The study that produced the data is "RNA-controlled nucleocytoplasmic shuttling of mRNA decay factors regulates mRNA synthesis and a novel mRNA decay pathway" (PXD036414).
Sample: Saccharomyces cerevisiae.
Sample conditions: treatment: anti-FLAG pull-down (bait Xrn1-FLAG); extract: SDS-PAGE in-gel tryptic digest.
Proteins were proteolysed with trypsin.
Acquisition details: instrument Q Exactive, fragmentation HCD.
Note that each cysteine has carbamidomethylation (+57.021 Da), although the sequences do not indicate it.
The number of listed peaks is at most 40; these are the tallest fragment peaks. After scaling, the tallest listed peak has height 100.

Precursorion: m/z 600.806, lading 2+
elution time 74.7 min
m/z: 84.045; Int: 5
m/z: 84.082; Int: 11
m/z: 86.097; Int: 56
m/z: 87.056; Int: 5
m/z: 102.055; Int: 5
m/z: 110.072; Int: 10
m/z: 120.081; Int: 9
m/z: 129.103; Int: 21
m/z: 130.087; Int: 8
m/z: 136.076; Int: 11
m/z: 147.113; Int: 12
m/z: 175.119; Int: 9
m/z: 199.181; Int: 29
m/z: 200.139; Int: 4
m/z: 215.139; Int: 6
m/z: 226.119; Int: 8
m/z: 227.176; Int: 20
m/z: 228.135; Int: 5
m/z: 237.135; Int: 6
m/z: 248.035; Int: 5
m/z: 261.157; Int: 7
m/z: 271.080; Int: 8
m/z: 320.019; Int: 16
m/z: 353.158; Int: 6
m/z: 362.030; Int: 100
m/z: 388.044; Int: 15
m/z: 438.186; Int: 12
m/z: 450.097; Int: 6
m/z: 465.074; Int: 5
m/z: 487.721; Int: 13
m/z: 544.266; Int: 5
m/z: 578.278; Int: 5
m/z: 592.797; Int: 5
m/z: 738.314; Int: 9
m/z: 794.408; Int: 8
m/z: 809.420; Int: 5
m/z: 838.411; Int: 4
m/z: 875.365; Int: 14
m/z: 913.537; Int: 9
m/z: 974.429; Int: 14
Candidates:
1. IIVHCWMNK (99%)
Modifications: only the fixed ones
Molecular formula: C54H85N15O12S2
Monoisotopic mass: 1199.5944 Da
Share of listed intensity explained: 51%
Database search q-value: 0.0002
From protein: Cell division control protein 73 (CDC73, Q06697)
Protein positions: 69-77
Measured neutral mass: 1199.597 Da
Fragment matches:
m/z: 84.045; Int: 5 "?"
m/z: 84.082; Int: 11 "imm(K-NH3)"
m/z: 86.097; Int: 56 "imm(L/I)"
m/z: 87.056; Int: 5 "imm(N)"
m/z: 102.055; Int: 5 "?"
m/z: 110.072; Int: 10 "imm(H)"
m/z: 120.081; Int: 9 "?"
m/z: 129.103; Int: 21 "y1-H2O"
m/z: 130.087; Int: 8 "y1-NH3"
m/z: 136.076; Int: 11 "?"
m/z: 147.113; Int: 12 "y1"
m/z: 175.119; Int: 9 "?"
m/z: 199.181; Int: 29 "a2"
m/z: 200.139; Int: 4 "?"
m/z: 215.139; Int: 6 "?"
m/z: 226.119; Int: 8 "?"
m/z: 227.176; Int: 20 "b2"
m/z: 228.135; Int: 5 "?"
m/z: 237.135; Int: 6 "VH internal"
m/z: 248.035; Int: 5 "?"
m/z: 261.157; Int: 7 "y2"
m/z: 271.080; Int: 8 "?"
m/z: 320.019; Int: 16 "?"
m/z: 353.158; Int: 6 "?"
m/z: 362.030; Int: 100 "?"
m/z: 388.044; Int: 15 "?"
m/z: 438.186; Int: 12 "y6²⁺"
m/z: 450.097; Int: 6 "?"
m/z: 465.074; Int: 5 "?"
m/z: 487.721; Int: 13 "y7²⁺"
m/z: 544.266; Int: 5 "y8²⁺"
m/z: 578.278; Int: 5 "y4"
m/z: 592.797; Int: 5 "?"
m/z: 738.314; Int: 9 "y5"
m/z: 794.408; Int: 8 "?"
m/z: 809.420; Int: 5 "b6"
m/z: 838.411; Int: 4 "?"
m/z: 875.365; Int: 14 "y6"
m/z: 913.537; Int: 9 "?"
m/z: 974.429; Int: 14 "y7"